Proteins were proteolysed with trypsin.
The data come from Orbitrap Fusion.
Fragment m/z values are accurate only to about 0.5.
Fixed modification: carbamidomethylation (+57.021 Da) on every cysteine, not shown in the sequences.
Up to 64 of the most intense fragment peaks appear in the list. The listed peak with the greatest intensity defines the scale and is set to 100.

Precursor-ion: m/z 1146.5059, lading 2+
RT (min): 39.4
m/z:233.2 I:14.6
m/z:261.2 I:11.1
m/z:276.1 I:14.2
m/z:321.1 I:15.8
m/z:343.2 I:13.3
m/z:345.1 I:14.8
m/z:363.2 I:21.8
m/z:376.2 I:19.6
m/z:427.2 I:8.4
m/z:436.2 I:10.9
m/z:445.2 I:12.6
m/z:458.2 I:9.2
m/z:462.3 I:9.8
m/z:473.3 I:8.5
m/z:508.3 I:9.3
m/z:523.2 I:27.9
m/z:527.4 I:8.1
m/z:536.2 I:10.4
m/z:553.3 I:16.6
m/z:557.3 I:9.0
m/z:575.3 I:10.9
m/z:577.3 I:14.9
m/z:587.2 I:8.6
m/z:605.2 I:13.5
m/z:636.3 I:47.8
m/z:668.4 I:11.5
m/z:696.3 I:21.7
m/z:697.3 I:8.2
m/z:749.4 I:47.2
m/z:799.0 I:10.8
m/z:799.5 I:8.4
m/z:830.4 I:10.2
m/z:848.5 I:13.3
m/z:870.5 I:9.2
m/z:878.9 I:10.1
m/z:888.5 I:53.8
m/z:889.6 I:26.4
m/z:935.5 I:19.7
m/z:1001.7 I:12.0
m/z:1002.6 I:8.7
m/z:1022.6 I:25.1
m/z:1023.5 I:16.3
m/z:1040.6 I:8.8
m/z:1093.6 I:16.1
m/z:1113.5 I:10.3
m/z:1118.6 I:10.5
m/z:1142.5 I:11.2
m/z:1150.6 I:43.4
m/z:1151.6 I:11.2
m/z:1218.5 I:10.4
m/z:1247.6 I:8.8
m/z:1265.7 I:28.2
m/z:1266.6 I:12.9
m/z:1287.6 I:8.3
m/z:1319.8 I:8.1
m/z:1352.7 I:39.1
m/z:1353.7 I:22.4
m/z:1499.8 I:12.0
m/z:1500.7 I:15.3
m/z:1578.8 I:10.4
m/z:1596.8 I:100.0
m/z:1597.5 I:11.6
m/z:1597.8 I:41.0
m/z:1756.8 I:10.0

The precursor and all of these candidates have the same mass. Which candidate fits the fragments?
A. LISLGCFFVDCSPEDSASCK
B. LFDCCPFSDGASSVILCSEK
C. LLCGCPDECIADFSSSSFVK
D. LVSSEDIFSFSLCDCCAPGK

Selected: B, LFDCCPFSDGASSVILCSEK.

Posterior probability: 0.99
Ions assigned: 233.2 a2, 261.2 b2, 276.1 y2, 363.2 y3, 376.2 b3, 508.3 a4, 523.2 y4, 536.2 b4, 636.3 y5, 696.3 b5, 697.3 b5 isotope, 749.4 y6, 799.0 y15++, 830.4 y7-H2O, 848.5 y7, 878.9 y16++, 935.5 y8, 1022.6 y9, 1023.5 y9 isotope, 1093.6 y10, 1142.5 b9, 1150.6 y11, 1151.6 y11 isotope, 1247.6 y12-H2O, 1265.7 y12, 1266.6 y12 isotope, 1352.7 y13, 1353.7 y13 isotope, 1499.8 y14, 1578.8 y15-H2O, 1596.8 y15, 1756.8 y16